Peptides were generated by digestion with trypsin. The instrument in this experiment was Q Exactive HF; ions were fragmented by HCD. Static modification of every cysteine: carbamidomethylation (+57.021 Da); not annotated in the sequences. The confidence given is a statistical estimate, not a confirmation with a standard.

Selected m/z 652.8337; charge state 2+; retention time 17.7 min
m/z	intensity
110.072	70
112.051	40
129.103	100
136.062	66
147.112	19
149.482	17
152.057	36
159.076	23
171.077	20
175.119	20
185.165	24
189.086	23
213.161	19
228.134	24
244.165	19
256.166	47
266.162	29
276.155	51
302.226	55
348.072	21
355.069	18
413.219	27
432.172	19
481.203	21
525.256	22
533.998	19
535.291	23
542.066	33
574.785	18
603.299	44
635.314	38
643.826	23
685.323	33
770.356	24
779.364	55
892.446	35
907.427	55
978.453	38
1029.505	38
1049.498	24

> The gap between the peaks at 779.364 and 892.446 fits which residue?
Gap 113.082: leucine or isoleucine (L/I), residue mass 113.084.

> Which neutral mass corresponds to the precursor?
It comes to 1303.653 Da, via (m/z − 1.00728) × 2.

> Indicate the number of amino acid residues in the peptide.
Residues: 12.

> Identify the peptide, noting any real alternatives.
VGVAAHEDIHKE
Probability: 0.99

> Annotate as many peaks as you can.
110.072 -> Imm-H, 129.103 -> a2, 228.134 -> internal-GVA, 256.166 -> b3, 266.162 -> internal-HK, 276.155 -> y2, 413.219 -> y3, 525.256 -> y9^2, 535.291 -> b6, 574.785 -> y10^2, 603.299 -> y11^2, 643.826 -> p-H2O^2, 770.356 -> y6, 779.364 -> b8, 892.446 -> b9, 907.427 -> y7, 978.453 -> y8, 1029.505 -> b10, 1049.498 -> y9

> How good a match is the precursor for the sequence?
By calculation the m/z is 652.8333, which means an error of +0.6 ppm.